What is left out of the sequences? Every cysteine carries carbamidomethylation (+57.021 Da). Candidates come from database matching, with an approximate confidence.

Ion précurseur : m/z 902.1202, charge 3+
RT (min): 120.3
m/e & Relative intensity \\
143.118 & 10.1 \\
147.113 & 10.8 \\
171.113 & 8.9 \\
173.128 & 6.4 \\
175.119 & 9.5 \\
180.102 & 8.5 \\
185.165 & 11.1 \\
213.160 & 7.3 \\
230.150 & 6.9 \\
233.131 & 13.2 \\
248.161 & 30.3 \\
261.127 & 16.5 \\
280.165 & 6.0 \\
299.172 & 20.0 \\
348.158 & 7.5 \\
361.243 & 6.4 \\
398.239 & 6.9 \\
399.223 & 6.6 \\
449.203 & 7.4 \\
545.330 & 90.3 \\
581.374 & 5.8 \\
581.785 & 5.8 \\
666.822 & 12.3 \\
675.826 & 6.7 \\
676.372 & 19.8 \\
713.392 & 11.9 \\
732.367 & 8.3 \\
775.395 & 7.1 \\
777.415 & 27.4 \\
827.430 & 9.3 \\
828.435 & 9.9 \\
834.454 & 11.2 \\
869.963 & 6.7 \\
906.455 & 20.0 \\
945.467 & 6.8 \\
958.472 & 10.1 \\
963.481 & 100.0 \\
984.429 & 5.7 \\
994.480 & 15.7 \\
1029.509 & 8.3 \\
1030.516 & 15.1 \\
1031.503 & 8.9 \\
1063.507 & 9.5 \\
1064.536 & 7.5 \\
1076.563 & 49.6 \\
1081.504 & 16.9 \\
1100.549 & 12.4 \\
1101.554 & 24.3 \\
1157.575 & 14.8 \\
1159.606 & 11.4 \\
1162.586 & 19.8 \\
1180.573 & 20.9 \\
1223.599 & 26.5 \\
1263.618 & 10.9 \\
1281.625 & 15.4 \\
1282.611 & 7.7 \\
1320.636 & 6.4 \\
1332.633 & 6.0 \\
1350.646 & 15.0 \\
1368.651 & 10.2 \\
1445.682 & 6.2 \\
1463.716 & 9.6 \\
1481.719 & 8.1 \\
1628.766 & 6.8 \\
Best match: GLQVVEHACSVTSLM(ox)LGETMPSITK, firm
Modifications: oxidation on M15; Formula: C114H194N30O39S3; Precursor mass error: +3.9 ppm; Explained intensity: 72%; Species: Rattus norvegicus; Precursor neutral mass: 2703.339 Da; Order taken from the database: G1-L2, V5-A8, P21-S22
Fragment assignments: 147.113 y1; 248.161 y2; 361.243 y3; 545.330 y5; 676.372 y6; 777.415 y7; 906.455 y8; 963.481 y9; 1076.563 y10; 1223.599 y11; 171.113 b2; 299.172 b3; 398.239 b4; 834.454 b8; 994.480 b9; 1081.504 b10; 1180.573 b11; 1281.625 b12; 1368.651 b13; 1481.719 b14; 1628.766 b15; 230.150 y2-H2O; 945.467 y9-H2O; 1159.606 y11-CH4SO; 1063.507 b10-H2O; 581.785 b11-H2O^2; 1263.618 b12-H2O; 1350.646 b13-H2O; 675.826 b13-H2O^2; 1463.716 b14-H2O; 732.367 b14-H2O^2; 143.118 a2; 233.131 internal-LM(ox)-CO; 261.127 internal-LM(ox); 348.158 internal-SLM(ox); 399.223 internal-PSIT; 449.203 internal-TSLM(ox)

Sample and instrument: In terms of species, the sample is from Rattus norvegicus. Sample details: strain: Sprague-Dawley; material: liver; treatment: disulfiram; dose: 100 mg/kg body weight; medium: standard diet; time: 12 weeks. Peptides were produced with trypsin as the protease. Instrument = Q Exactive; fragmentation = HCD.